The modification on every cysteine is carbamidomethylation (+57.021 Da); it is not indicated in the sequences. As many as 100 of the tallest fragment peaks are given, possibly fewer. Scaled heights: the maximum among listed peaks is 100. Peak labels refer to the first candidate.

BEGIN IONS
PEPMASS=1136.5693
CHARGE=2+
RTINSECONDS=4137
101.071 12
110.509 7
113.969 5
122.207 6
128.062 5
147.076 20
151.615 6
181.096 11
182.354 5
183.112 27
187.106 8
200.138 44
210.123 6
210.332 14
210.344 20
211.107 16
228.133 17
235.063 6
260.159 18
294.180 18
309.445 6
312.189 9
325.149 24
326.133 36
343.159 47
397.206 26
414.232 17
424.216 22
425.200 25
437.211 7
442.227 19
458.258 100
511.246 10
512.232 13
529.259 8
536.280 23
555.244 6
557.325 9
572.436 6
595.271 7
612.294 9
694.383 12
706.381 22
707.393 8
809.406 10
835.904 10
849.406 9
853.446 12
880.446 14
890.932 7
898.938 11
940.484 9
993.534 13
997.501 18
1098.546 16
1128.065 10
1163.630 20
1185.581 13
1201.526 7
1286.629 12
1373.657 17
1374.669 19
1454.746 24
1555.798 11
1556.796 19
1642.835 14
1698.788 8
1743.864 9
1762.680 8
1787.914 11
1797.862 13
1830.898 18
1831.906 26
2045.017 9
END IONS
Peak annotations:
* 101.071 = a1+
* 147.076 = y1+
* 187.106 = VS internal
* 200.138 = a2+
* 210.123 = b2-H2O+
* 211.107 = b2-NH3+
* 228.133 = b2+
* 260.159 = y2+
* 294.180 = PTI-H2O internal
* 312.189 = PTI internal
* 325.149 = b3-H2O+
* 326.133 = b3-NH3+
* 343.159 = b3+
* 414.232 = a4+
* 424.216 = b4-H2O+
* 425.200 = b4-NH3+
* 437.211 = LADH internal
* 442.227 = b4+
* 458.258 = y4+
* 511.246 = b5-H2O+
* 512.232 = b5-NH3+
* 529.259 = b5+
* 557.325 = y5+
* 612.294 = b6-H2O+
* 694.383 = y6+
* 809.406 = y7+
* 849.406 = b17-H2O++
* 880.446 = y8+
* 898.938 = b18-H2O++
* 993.534 = y9+
* 1128.065 = p-NH3++
* 1163.630 = y11+
* 1374.669 = b14-H2O+
* 1454.746 = y14+
* 1555.798 = y15+
* 1556.796 = y15+ iso1
* 1642.835 = y16+
* 1698.788 = b17-NH3+
* 1743.864 = y17+
* 1797.862 = b18-NH3+
* 1830.898 = y18+
* 1831.906 = y18+ iso1
* 2045.017 = y20+
Proposed peptides: {"QVDVSTSTGSFGILADHVPTIQ": 0.99}
Modified residues: none; Precursor mass error: -6.3 ppm; Intensity explained: 69%; Cleavages seen: 16 of 21; Source protein: ATP synthase F(1) complex subunit delta, mitochondrial (LOC116294842, A0A6P8HT25); Residues: 54-75; Neutral mass: 2271.124 Da; Order not fixed by the main ion series: Q1-V2, G9-F11, G12-I13, P19-T20

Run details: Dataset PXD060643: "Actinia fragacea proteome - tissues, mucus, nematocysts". The analysed material came from Actinia fragacea. Experimental condition: extract: SDT buffer protein extract, trypsin digest. Digestion of the proteins employed trypsin. The spectra come from Q Exactive HF, and fragmentation was by HCD.